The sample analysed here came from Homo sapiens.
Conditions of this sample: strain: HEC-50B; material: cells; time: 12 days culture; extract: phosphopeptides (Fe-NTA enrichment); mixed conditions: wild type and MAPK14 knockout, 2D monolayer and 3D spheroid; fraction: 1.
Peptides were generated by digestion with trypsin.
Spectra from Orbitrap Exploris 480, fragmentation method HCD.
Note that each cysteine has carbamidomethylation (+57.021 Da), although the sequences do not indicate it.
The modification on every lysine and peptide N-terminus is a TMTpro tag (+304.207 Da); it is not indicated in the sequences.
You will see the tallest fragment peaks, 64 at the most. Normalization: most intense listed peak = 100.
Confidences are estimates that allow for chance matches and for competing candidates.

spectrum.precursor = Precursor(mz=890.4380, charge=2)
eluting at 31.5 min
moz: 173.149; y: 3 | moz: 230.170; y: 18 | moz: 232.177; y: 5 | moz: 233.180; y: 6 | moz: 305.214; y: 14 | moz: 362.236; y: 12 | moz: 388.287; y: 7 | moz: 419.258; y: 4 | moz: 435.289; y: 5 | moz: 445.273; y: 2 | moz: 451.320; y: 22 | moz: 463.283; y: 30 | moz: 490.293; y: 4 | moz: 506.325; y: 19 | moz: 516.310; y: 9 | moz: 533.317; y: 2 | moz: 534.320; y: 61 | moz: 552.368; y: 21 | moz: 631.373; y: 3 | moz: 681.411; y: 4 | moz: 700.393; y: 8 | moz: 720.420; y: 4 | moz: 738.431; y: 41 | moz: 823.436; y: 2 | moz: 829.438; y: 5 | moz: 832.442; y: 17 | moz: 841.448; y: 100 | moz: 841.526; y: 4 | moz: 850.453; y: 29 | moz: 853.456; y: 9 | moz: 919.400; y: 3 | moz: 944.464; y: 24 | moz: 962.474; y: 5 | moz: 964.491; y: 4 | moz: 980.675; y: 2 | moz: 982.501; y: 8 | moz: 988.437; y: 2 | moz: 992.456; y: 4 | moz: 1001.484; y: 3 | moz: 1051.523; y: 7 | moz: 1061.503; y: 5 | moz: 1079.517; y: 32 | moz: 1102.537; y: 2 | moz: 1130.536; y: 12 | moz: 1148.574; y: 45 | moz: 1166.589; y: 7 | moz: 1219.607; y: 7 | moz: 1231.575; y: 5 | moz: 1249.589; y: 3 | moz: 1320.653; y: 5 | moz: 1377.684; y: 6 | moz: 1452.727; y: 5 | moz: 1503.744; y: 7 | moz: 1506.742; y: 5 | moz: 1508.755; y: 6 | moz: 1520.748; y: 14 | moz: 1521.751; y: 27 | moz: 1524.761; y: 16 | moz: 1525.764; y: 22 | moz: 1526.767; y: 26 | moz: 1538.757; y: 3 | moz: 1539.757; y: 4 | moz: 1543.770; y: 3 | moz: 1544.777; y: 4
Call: NM[Oxidation]SYQGFT[Phospho]K
Chance of being right: 0.75
Competing matches: NM[Oxidation]S[Phospho]YQGFTK (0.20)
Positional isomers that this scan does not fully resolve.
Protein match: Leucine--tRNA ligase, cytoplasmic (LARS1, Q9P2J5)
Peak assignments (top candidate): y1 at 451.320, y5 at 964.491, b1 at 419.258, b5 at 944.464, b6 at 1001.484, b7-H2O at 1130.536, b8-H3PO4 at 1231.575, parent-H3PO4^2 at 841.448